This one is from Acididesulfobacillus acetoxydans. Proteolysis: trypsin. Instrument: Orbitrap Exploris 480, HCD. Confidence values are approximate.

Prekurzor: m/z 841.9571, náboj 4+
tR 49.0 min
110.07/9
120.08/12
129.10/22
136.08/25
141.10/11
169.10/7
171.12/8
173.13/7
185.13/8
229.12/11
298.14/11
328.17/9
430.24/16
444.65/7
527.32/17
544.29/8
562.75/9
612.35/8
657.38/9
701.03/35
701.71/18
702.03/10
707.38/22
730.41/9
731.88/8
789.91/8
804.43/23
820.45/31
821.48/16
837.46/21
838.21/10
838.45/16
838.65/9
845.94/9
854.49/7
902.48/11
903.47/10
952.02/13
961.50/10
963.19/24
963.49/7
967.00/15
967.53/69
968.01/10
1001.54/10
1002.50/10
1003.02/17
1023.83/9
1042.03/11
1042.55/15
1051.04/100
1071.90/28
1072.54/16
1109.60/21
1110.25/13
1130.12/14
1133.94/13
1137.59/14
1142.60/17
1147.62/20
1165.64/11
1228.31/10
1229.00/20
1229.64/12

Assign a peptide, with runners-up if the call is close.
DLLEHVIFPTVPAELLDEHTKYFINPTGR, fairly confident, 90%

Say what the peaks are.
- y4, 430.24
- y5 +N, 544.29
- y6 +I, 657.38
- y7 +F, 804.43
- y12^2+, 731.88
- y14^2+ +LD, 845.94
- y15^2+ +L, 902.48
- y16^2+ +E, 967.00
- y17^2+ +A, 1002.50
- y18^2+ +P, 1051.04
- y18^3+, 701.03
- b2 +DL, 229.12
- b6, 707.38
- b7 +I, 820.45
- b8 +F, 967.53
- b10 +PT, 1165.64
- b17^2+, 952.02
- b23^3+, 903.47
- y18-18^2+, 1042.03
- y20-17^2+, 1142.60
- b10-18, 1147.62
- precursor-18^4+, 837.46
- int. PA-28, 141.10
- int. PA, 169.10
- int. PAE, 298.14
- Imm-H, 110.07
- Imm-F, 120.08
- Imm-Y, 136.08

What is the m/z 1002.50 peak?
The ion y17^2+ accounts for m/z 1002.50: the last 17 residues (AELLDEHTKYFINPTGR), charge 2+.

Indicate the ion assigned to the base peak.
The identity of the m/z 1051.04 peak is y18^2+: the last 18 residues (PAELLDEHTKYFINPTGR), charge 2+.

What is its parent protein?
S-adenosylmethionine synthase (metK, A0A8S0X6W3), residues 213 to 241.

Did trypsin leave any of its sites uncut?
The chain stayed uncut after K21, which makes 1.